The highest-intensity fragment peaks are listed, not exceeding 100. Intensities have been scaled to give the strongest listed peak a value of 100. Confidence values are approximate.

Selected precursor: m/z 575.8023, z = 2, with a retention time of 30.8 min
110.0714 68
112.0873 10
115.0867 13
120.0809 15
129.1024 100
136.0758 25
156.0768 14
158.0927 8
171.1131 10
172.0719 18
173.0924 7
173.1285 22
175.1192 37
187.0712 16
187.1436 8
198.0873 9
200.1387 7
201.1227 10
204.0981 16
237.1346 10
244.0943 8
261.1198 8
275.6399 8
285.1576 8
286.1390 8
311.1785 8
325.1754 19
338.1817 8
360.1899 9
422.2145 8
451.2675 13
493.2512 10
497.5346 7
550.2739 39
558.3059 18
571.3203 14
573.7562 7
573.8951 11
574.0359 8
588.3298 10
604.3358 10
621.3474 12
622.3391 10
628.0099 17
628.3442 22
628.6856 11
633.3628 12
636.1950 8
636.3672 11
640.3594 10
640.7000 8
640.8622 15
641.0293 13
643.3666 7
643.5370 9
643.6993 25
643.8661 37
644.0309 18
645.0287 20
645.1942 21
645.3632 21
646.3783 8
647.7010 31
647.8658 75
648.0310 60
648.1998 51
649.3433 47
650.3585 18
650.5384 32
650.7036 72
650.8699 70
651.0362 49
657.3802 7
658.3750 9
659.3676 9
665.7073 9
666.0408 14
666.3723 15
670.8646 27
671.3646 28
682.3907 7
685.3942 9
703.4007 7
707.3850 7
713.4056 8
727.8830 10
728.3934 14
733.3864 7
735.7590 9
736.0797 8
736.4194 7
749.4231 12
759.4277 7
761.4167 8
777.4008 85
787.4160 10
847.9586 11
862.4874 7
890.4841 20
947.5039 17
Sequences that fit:
1. HVGQAGVQIGNA (prob. 99%)
Calculated monoisotopic mass: 1149.5891 Da; Mass error: +0.8 ppm; Matched intensity: 22%; Backbone bonds with an ion: 8 of 11; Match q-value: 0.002; Residues whose order the peaks leave open: H1-V2, G3-Q4, N11-A12
Peak annotations:
m/z 110.0714: imm. H
m/z 187.0712: y2-17
m/z 204.0981: y2
m/z 237.1346: b2
m/z 244.0943: y3-17
m/z 261.1198: y3
m/z 275.6399: b6^2
m/z 285.1576: int(VGQ)
m/z 325.1754: b7^2
m/z 422.2145: b4
m/z 493.2512: b5
m/z 550.2739: b6
m/z 621.3474: a7
m/z 649.3433: b7
m/z 777.4008: b8
m/z 862.4874: a9
m/z 890.4841: b9
m/z 947.5039: b10

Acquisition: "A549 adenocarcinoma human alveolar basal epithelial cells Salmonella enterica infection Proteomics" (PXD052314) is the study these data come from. The study's record names Escherichia coli and Homo sapiens. The study asks whether proteasome-derived peptides act as antimicrobial defense peptides and how proteasome composition changes during bacterial infection. A549 lung epithelial cells were infected with Salmonella enterica for 1 or 4 hours in triplicate and analysed by whole-cell shotgun proteomics, peptidomics of proteasome-derived peptides (MAPP) and proteasome pull-down proteomics. Conditions of this sample: strain: A549; material: cells. The samples were not digested with a protease. Acquisition details: instrument Orbitrap Exploris 480, fragmentation HCD.